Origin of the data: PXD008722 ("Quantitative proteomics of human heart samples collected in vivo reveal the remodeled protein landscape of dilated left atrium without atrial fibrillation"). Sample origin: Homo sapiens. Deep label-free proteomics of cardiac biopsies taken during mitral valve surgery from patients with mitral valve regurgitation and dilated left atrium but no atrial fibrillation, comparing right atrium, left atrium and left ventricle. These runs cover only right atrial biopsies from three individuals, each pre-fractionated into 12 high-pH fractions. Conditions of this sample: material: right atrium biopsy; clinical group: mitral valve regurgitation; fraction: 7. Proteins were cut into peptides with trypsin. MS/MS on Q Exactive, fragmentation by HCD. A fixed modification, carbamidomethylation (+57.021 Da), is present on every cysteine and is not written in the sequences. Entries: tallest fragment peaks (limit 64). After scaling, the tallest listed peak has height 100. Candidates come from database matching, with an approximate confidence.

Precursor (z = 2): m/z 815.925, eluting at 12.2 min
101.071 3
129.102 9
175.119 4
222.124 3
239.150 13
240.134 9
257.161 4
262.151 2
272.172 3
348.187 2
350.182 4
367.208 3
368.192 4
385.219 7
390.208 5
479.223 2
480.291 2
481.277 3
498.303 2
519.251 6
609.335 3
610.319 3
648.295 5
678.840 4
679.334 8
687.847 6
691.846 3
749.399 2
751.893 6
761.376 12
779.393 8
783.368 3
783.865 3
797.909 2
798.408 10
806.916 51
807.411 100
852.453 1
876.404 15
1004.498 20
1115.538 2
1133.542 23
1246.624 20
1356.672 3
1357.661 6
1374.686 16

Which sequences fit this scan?
QKQIEKDLEEQSR
Est. probability: 99%

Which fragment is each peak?
175.119: y1+, 262.151: y2+, 390.208: y3+, 519.251: y4+, 648.295: y5+, 761.376: y6+, 876.404: y7+, 1004.498: y8+, 1133.542: y9+, 1246.624: y10+, 1374.686: y11+, 687.847: y11++, 751.893: y12++, 257.161: b2+, 385.219: b3+, 498.303: b4+, 1115.538: y9-H2O+, 1356.672: y11-H2O+, 1357.661: y11-NH3+, 678.840: y11-H2O++, 679.334: y11-NH3++, 239.150: b2-H2O+, 240.134: b2-NH3+, 367.208: b3-H2O+, 368.192: b3-NH3+, 480.291: b4-H2O+, 481.277: b4-NH3+, 609.335: b5-H2O+, 610.319: b5-NH3+, 852.453: b7-H2O+, 101.071: a1+, 806.916: precursor-H2O++, 807.411: precursor-NH3++

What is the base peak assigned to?
Assignment for m/z 807.411: precursor-NH3++, i.e. the whole peptide after loss of ammonia.

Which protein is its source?
DCC-interacting protein 13-alpha (APPL1, Q9UKG1), residues 656 to 668.

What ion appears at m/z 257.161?
m/z 257.161 = b2+; the first 2 residues (QK), charge 1+.